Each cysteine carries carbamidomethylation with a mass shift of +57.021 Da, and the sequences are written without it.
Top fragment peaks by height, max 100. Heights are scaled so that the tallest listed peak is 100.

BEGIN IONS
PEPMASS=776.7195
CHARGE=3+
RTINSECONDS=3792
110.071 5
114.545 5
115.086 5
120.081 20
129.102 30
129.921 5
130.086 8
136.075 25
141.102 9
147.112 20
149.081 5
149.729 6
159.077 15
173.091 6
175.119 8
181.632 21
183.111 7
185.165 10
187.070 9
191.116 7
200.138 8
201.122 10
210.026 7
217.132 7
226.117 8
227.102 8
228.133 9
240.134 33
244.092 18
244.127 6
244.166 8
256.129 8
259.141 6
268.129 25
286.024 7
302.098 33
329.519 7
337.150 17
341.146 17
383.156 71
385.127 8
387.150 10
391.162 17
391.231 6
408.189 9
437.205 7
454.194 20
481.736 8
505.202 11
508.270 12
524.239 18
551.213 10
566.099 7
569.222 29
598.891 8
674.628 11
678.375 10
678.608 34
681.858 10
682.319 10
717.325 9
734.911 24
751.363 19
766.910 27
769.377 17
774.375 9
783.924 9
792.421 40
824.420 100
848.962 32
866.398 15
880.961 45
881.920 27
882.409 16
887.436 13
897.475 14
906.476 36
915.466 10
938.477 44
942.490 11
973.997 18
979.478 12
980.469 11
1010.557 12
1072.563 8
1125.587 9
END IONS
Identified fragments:
* 129.102 = y1-H2O
* 130.086 = y1-NH3
* 147.112 = y1
* 240.134 = a3
* 268.129 = b3
* 302.098 = int DAD
* 383.156 = b4
* 454.194 = b5
* 524.239 = y4
* 551.213 = b6-H2O
* 569.222 = b6
* 681.858 = y11++
* 734.911 = y13-CH4SO++
* 751.363 = y6
* 766.910 = y13++
* 866.398 = y7
* 979.478 = y8
Peptide call: Q[-17.0265]GVDADINGLRQVLDNLTM[+15.9949]EK
Conf.: very low, 35%
Runners-up: QGVDADIN[-17.0265]GLRQVLDNLTM[+15.9949]EK (very low, 30%); something else (very low, 35%)
Localization is not certain.
Precursor neutral mass: 2327.137 Da

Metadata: Sample source (organism): Mus musculus. Conditions of this sample: material: keratinocytes; genotype: Cre-inducible TurboID-MAP3K1 transgenic. Digestion protease: trypsin. The mass spectrometer used was Orbitrap Eclipse, with HCD as the fragmentation method.